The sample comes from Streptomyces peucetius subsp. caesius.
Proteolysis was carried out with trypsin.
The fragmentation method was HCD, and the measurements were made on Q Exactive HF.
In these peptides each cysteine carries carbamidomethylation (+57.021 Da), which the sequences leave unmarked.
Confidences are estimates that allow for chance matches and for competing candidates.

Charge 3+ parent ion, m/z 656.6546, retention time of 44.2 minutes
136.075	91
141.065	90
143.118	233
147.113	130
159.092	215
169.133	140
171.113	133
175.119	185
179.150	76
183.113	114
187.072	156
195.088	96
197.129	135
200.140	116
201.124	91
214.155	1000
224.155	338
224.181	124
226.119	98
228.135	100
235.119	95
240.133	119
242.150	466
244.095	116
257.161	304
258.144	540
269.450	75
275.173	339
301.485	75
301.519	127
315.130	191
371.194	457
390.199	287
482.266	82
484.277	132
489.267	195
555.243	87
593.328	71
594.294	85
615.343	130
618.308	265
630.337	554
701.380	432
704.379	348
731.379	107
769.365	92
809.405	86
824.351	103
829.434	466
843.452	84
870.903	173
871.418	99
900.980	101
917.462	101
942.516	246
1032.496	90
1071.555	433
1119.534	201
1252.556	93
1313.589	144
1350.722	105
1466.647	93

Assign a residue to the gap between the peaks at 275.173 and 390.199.
The match is aspartate (D): gap 115.026, residue mass 115.027.

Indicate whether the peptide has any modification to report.
No, there is none to report.

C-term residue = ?
K = lysine.

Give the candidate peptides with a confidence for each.
AGVGEQLGHSDWLEVDQK (firm, 99%)

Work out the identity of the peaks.
147.11  y1
159.09  imm(W)
200.14  a3
228.14  b3
257.16  y2-H2O
258.14  y2-NH3
275.17  y2
315.13  int(GEQ)
371.19  int(EQL)
390.20  y3
489.27  y4
618.31  y5
769.37  y13-NH3++
870.90  y15++
917.46  y7
1032.50  y8
1119.53  y9
1313.59  y11

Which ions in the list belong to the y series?
y1, y2, y3, y4, y5, y7, y8, y9, y11 and y15.

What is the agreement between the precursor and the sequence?
Error in ppm: +1.8 (calculated m/z 656.6534).

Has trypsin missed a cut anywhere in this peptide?
It has none.

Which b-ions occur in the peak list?
b3.